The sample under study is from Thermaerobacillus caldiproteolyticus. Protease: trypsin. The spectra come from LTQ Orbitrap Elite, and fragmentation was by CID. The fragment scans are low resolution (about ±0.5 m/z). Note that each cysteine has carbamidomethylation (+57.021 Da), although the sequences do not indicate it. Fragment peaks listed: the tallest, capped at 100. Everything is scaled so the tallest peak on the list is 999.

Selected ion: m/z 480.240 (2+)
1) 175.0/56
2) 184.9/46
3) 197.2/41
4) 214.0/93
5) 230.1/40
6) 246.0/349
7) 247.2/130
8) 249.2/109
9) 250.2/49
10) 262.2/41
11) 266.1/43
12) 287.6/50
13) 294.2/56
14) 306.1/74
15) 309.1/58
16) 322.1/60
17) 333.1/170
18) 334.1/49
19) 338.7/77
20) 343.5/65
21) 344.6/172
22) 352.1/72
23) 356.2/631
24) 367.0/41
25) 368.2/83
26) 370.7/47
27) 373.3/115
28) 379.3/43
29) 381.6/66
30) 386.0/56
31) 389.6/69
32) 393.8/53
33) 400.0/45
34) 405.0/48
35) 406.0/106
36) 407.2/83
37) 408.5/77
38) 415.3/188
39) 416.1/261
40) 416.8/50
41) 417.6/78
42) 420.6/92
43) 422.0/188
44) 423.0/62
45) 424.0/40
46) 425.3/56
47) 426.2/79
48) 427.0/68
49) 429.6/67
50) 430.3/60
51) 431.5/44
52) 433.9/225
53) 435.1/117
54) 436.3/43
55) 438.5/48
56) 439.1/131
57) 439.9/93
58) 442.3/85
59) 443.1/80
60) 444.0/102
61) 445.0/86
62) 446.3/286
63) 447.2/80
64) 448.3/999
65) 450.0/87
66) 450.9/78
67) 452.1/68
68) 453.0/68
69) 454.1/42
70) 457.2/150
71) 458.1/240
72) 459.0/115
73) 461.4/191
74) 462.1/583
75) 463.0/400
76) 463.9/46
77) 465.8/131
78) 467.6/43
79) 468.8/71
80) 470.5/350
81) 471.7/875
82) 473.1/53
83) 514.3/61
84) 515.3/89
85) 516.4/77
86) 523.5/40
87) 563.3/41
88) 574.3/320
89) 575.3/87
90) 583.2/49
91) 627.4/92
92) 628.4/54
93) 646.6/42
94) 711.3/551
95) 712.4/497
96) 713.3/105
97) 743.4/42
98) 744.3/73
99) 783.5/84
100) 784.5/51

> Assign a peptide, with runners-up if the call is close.
TM[+15.9949]HQIASR, very high

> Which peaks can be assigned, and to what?
175.0 = y1, 262.2 = y2, 333.1 = y3, 446.3 = y4, 574.3 = y5, 711.3 = y6, 356.2 = y6^2, 249.2 = b2, 514.3 = b4, 627.4 = b5, 368.2 = b3-H2O, 471.7 = prec-H2O^2, 447.2 = y4 M+1, 575.3 = y5 M+1

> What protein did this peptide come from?
Pyruvate kinase (HNR31_000541, A0A7W0BZ60), residues 327 to 334.

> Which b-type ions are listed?
b2, b4 and b5.

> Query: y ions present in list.
y1, y2, y3, y4, y5 and y6.

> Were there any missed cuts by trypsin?
No site was missed.